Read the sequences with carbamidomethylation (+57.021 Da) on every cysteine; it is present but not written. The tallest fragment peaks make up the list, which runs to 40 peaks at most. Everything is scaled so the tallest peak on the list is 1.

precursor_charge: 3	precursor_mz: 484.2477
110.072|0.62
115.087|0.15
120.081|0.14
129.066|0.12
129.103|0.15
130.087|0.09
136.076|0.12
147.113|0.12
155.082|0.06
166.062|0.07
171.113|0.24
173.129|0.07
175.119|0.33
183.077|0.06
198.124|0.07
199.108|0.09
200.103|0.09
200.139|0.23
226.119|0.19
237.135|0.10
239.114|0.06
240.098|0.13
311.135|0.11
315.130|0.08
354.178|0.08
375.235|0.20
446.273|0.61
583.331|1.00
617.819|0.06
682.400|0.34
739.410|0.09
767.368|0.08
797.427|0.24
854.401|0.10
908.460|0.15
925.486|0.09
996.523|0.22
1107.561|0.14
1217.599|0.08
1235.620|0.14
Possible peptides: {"TPQQAQDVHASLR": "90%"}
Chemical formula: C60H99N21O21; Theoretical neutral mass: 1449.7324 Da; Matched intensity: 71%; Cleavages seen: 9 of 12; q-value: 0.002; Measured neutral mass: 1449.721 Da; Specificity: one end was not made by the enzyme
Peak assignments: 110.072 [immonium H]; 171.113 [a_2]; 175.119 [y_1]; 198.124 [internal PQ-28]; 199.108 [b_2]; 200.103 [internal QA]; 226.119 [internal PQ]; 237.135 [internal VH]; 315.130 [internal AQD]; 354.178 [internal PQQ]; 375.235 [y_3]; 446.273 [y_4]; 583.331 [y_5]; 617.819 [y_11-18(2+)]; 682.400 [y_6]; 797.427 [y_7]; 908.460 [y_8-17]; 925.486 [y_8]; 996.523 [y_9]; 1107.561 [y_10-17]; 1235.620 [y_11-17]

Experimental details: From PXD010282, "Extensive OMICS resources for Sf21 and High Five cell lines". The study covers Spodoptera frugiperda and Trichoplusia ni. Conditions of this sample: strain: Sf21; material: cells; extract: tryptic peptides, high pH reversed-phase prefractionated; method: MaxQuant Andromeda peak list, HCD FTMS. Enzyme: trypsin. Fragments with a clear isotope pattern were recalculated as singly charged ions.